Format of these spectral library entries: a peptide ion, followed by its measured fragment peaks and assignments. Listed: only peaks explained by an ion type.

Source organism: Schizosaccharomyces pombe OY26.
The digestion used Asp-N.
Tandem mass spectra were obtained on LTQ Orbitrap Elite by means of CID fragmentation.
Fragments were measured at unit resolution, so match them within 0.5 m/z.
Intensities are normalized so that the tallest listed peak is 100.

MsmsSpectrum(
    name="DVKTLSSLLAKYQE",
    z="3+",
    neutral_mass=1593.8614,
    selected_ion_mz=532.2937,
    mz_values=[187.2, 376.2, 413.8, 422.9, 479.4, 567.2, 568.2, 576.6, 638.3, 639.3, 660.6, 690.9, 713.4, 724.7, 731.4, 734.3, 751.4, 752.4, 844.5, 845.4],
    intensity_values=[8, 18, 24, 22, 43, 31, 14, 9, 100, 21, 16, 8, 11, 63, 15, 8, 31, 11, 50, 13],
    annotation=["a2", "y6^2", "b8-H2O^2", "b8^2", "b9^2", "y4", "y4 iso1", "y10^2", "y5", "y5 iso1", "b12^2", "y12^2", "b7-H2O", "b13^2", "b7 or y13-H2O^2", "y6-NH3", "y6", "y6 iso1", "b8", "b8 iso1"]
)
Confidence: 99%

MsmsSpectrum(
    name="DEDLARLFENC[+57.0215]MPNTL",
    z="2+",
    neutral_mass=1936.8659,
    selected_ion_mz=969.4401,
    mz_values=[426.2, 444.2, 700.3, 813.4, 849.2, 895.0, 903.9, 1061.4, 1089.5, 1090.7, 1203.4, 1363.5, 1477.5, 1494.6, 1495.6],
    intensity_values=[13, 24, 11, 15, 9, 16, 32, 8, 39, 6, 22, 10, 7, 100, 24],
    annotation=["y4-H2O", "y4", "b6", "b7", "y7", "b15-H2O^2", "b15^2", "a9", "b9", "b9 iso1", "b10", "b11", "b12-NH3", "b12", "b12 iso1"]
)
Confidence: 99%

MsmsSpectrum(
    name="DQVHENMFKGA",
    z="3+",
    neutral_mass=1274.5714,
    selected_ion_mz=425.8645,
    mz_values=[226.1, 244.1, 275.1, 389.8, 467.3, 480.2, 516.9, 553.3],
    intensity_values=[5, 11, 3, 10, 18, 9, 100, 4],
    annotation=["b2-H2O", "b2", "y3", "y7-H2O^2", "y8^2", "b4", "y9^2", "y5"]
)
Confidence: 99%